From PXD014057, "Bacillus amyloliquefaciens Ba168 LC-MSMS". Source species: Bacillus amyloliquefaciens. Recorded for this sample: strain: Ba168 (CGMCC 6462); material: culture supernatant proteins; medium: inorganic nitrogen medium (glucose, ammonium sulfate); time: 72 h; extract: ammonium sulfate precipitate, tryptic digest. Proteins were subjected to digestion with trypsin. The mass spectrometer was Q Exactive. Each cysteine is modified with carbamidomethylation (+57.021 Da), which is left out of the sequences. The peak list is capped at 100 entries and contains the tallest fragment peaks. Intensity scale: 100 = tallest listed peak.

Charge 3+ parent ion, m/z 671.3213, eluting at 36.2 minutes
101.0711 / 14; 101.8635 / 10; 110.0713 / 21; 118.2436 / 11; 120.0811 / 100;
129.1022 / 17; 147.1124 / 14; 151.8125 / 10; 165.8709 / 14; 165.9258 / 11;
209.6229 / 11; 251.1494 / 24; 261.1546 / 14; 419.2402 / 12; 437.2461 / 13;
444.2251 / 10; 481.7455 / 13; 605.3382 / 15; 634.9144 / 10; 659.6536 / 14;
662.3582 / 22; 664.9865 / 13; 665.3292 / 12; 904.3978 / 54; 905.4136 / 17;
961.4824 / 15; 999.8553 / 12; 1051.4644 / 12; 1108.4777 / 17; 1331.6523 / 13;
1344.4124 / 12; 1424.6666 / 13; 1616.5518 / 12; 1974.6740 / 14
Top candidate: HLVSPAGNQGFGADAAEENK [90%]
Modified residues: none
Calculated mass: 2010.9395 Da
Mass error: +1.3 ppm
Bond coverage: 9 of 19
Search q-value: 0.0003
From protein: Aconitate hydratase (acnA, A0AAP4DIZ6)
Location: 404-423
Observed mass: 2010.942 Da
Residues whose order the peaks leave open: H1-L2, V3-S4, P5-A6, N8-Q9, G12-E18
What each peak is: [(101.0711, "imm Q"), (110.0713, "imm H"), (120.0811, "imm F"), (129.1022, "y1-18"), (147.1124, "y1"), (251.1494, "b2"), (261.1546, "y2"), (419.2402, "b4-18"), (437.2461, "b4"), (444.2251, "b9-17(2+)"), (605.3382, "b6"), (662.3582, "b7"), (904.3978, "y9"), (961.4824, "b10"), (1051.4644, "y10"), (1108.4777, "y11")]